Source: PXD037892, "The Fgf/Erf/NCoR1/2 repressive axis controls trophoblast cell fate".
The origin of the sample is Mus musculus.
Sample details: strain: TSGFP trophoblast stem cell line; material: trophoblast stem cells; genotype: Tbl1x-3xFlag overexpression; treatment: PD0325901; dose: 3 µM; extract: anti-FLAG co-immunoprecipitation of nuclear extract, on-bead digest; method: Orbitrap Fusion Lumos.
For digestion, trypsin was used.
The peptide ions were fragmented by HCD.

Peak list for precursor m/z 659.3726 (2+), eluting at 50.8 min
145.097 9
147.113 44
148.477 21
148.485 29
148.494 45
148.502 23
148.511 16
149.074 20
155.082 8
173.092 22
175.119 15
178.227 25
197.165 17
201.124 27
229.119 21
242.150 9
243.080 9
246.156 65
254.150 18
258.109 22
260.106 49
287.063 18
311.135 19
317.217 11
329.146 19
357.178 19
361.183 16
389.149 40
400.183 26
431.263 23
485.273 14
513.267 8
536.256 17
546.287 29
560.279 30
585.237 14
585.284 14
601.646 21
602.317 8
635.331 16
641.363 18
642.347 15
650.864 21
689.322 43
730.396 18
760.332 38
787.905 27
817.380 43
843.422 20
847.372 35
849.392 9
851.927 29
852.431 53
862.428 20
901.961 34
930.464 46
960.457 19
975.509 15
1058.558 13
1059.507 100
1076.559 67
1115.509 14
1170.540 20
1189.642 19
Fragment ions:
  147.113 y1+
  317.217 y3+
  602.317 y6-H2O+
  650.864 precursor-NH3++
  862.428 y8+
  975.509 y9+
  1076.559 y10+
  1189.642 y11+
Proposed peptides:
  KITLQNTSDGIK: 90%
Elemental formula: C56H100N16O20
Backbone bonds with an ion: 6 of 11
Residues whose order the peaks leave open: Q5-D9, G10-I11